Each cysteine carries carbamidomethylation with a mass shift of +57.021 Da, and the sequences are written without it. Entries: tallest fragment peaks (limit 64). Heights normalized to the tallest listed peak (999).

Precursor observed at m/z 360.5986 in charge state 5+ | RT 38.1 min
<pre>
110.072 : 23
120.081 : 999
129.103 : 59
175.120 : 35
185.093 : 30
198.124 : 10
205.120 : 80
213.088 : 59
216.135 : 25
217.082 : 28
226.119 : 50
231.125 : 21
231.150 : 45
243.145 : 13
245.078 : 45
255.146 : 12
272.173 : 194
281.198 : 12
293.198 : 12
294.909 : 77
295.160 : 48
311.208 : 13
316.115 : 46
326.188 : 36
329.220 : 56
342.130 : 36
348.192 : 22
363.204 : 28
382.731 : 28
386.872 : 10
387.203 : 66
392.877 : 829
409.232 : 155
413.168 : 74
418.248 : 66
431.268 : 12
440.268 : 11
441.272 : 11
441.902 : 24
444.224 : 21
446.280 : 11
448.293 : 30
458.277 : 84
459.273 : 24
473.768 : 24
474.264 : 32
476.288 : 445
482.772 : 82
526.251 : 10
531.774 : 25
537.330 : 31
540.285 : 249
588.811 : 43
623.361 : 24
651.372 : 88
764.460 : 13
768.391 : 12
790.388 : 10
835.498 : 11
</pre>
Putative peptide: KSLFFPDEAINKHPR (99%)
PTMs: none
Elemental formula: C83H127N23O22
Share of listed intensity explained: 88%
Source protein: Glutamate--cysteine ligase catalytic subunit (GCLC, P48506)
Location: 171-185
Taxon: Homo sapiens
Measured neutral mass: 1797.957 Da
Order not fixed by the main ion series: K1-S2
Matched peaks:
110.072	Imm-H
120.081	Imm-F
175.120	y1
185.093	internal-PD-28
198.124	b2-18
205.120	y3^2
213.088	internal-PD
216.135	b2
217.082	internal-DE-28
243.145	internal-NK
245.078	internal-DE
255.146	y2-17
272.173	y2
311.208	b3-18
316.115	internal-DEA
326.188	y5^2
329.220	b3
342.130	internal-PDE
348.192	internal-SLF
382.731	y6^2
392.877	y10^3
409.232	y3
413.168	internal-PDEA
418.248	y7^2
441.902	y11^3
448.293	a4
458.277	b4-18
473.768	y8-18^2
476.288	b4
482.772	y8^2
526.251	internal-PDEAI
531.774	y9-17^2
537.330	y4
540.285	y9^2
588.811	y10^2
623.361	b5
651.372	y5
764.460	y6
835.498	y7

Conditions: organism=Homo sapiens. The data were collected using HCD fragmentation.